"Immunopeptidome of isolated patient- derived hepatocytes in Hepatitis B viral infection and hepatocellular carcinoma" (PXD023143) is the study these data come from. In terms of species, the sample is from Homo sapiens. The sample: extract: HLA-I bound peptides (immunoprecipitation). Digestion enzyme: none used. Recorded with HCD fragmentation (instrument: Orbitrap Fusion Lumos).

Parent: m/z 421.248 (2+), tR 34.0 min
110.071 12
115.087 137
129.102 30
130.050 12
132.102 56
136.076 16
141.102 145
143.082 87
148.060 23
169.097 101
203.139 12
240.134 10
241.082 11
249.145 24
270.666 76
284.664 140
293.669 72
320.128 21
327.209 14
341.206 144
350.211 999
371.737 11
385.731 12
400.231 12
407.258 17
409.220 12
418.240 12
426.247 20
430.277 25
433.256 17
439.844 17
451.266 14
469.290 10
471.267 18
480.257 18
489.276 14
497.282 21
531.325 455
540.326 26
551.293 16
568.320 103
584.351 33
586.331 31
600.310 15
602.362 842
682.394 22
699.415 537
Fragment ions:
  132.102 y1
  203.139 y2
  430.277 y4
  531.325 y5
  602.362 y6
  699.415 y7
  350.211 y7++
  385.731 y8++
  143.082 b2
  240.134 b3
  568.320 b6
  284.664 b6++
  584.351 y6-H2O
  682.394 y7-NH3
  341.206 y7-H2O++
  551.293 b6-NH3
  115.087 a2
  540.326 a6
  141.102 internal AP-CO
  169.097 internal AP
  400.231 internal ATRA
  426.247 internal PATR
  497.282 internal PATRA
Potential peptides:
1. AAPATRAAL (confident, 99%)
Formula: C36H64N12O11 | Theoretical neutral mass: 840.4818 Da | Intensity explained: 88% | Bonds covered: 8 of 8 | Source protein: Solute carrier family 15 member 4 (SLC15A4, Q8N697) | Precursor neutral mass: 840.481 Da | Residues the ladder does not order: none